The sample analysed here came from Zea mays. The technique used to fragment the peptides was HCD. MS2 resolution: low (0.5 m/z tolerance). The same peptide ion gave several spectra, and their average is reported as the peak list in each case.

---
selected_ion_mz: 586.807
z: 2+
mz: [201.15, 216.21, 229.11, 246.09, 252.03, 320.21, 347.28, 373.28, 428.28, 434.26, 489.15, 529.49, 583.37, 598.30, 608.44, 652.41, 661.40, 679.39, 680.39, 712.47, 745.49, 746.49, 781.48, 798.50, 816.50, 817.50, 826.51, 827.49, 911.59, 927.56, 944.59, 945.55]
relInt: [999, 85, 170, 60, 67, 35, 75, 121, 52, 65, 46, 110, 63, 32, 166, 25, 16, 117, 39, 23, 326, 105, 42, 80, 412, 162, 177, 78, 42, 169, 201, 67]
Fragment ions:
347.28: y3 +LSK
608.44: y5 +NF
745.49: y6 +H
373.28: y6++
816.50: y7 +A
944.59: y8 +Q
529.49: y9++ +I
229.11: b2 +DI
428.28: b4 +QA
679.39: b6 +HN
826.51: b7 +F
216.21: y2-H2O
927.56: y8-NH3
661.40: b6-H2O
201.15: a2
911.59: a8
798.50: y7-H2O or a7
680.39: b6 isotope
746.49: y6 isotope
817.50: y7 isotope
827.49: b7 isotope
945.55: y8 isotope
Sequence: DIQAHNFLSK, confident
Modifications: none; Calculated monoisotopic mass: 1171.5986 Da; Matched intensity: 89%; Bonds covered: 7 of 9; Stretches of unproven order: L8-K10